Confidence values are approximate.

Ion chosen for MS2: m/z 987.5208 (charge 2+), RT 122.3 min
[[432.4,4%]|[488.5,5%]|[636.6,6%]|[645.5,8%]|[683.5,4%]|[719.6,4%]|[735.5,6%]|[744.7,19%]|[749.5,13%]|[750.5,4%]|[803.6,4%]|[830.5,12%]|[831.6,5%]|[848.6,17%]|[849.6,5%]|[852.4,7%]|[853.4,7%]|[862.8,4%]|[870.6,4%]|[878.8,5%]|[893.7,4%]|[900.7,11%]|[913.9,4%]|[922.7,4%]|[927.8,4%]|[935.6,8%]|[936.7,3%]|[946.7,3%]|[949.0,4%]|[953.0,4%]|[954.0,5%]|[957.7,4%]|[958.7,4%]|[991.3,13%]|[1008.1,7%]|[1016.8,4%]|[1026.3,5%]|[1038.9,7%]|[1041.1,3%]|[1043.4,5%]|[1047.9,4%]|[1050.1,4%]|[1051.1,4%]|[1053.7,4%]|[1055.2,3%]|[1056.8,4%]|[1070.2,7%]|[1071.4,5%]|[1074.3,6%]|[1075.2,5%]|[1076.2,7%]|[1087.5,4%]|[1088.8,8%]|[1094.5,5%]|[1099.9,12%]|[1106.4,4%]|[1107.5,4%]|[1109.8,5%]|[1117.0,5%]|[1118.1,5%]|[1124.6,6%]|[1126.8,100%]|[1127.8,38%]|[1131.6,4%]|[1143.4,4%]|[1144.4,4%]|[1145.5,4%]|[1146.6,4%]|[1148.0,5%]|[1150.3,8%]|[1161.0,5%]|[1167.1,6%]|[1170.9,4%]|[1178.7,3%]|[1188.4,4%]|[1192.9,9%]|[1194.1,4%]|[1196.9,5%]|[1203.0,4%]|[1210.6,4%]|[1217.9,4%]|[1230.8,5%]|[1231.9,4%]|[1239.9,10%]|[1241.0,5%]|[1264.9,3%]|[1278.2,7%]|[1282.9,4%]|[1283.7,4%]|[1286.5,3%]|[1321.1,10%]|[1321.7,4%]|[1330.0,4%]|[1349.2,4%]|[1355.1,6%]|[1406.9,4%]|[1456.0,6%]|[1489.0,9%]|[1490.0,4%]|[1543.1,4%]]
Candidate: LFEETDLPEGVVNVVTGR, 90%
Modified residues: none | Molecular formula: C87H140N22O30 | Precursor error: +8.3 ppm | Intensity explained: 38% | Bond coverage: 7 of 17 | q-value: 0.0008
Assignments: 1126.8 = y11; 1127.8 = y11 M+1; 744.7 = y7; 848.6 = b7; 830.5 = b7-H2O; 900.7 = y9; 1239.9 = y12; 645.5 = y6; 1456.0 = y14; 735.5 = b6; 1230.8 = b11; 831.6 = b7-H2O M+1; 849.6 = b7 M+1; 1241.0 = y12 M+1; 1231.9 = b11 M+1; 1330.0 = b12; 432.4 = y4

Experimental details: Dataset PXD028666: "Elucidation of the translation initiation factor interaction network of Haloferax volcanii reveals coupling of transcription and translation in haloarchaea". The sample is from Haloferax volcanii. Experimental condition: material: cytoplasmic extract, nickel affinity eluate; extract: His6-tag co-affinity isolation, tryptic digest. Digest: trypsin. Fragment spectra were generated by CID and measured on LTQ Orbitrap Velos. Low-resolution MS/MS; allow 0.5 m/z on fragment masses.